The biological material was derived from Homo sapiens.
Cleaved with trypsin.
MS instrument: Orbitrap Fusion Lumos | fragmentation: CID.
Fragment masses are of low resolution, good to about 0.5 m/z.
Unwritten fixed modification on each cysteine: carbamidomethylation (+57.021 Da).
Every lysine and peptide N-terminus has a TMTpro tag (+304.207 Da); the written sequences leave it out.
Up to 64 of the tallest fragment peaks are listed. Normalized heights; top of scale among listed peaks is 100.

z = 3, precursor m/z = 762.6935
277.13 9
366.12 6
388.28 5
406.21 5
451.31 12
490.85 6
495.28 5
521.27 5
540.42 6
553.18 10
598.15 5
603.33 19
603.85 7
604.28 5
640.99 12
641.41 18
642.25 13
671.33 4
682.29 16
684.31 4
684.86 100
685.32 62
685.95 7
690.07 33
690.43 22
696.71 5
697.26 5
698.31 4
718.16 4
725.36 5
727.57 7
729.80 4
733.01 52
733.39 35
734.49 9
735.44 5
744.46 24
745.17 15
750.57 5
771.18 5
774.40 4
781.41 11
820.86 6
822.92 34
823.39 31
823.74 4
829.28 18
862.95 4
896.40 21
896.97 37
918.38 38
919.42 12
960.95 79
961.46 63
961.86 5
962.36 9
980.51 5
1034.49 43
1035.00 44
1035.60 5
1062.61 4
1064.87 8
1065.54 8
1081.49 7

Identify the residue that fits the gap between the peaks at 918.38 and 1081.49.
The interval measures 163.11 and matches tyrosine (Y), residue mass 163.06.

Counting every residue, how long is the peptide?
15 residues long.

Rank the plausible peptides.
IHYFDPQYFEFEFEA (0.99)

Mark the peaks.
- 366.12: y3
- 490.85: b5++
- 495.28: y4
- 603.33: b7++
- 684.86: b8++
- 690.43: a3
- 771.18: y6
- 822.92: b10++
- 896.40: b11++
- 918.38: y7
- 919.42: y7 13C
- 960.95: b12++
- 980.51: b5
- 1034.49: b13++
- 1081.49: y8

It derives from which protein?
Eukaryotic translation initiation factor 3 subunit I (EIF3I, Q13347), residues 311 to 325.

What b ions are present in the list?
b5, b7, b8, b10, b11, b12 and b13.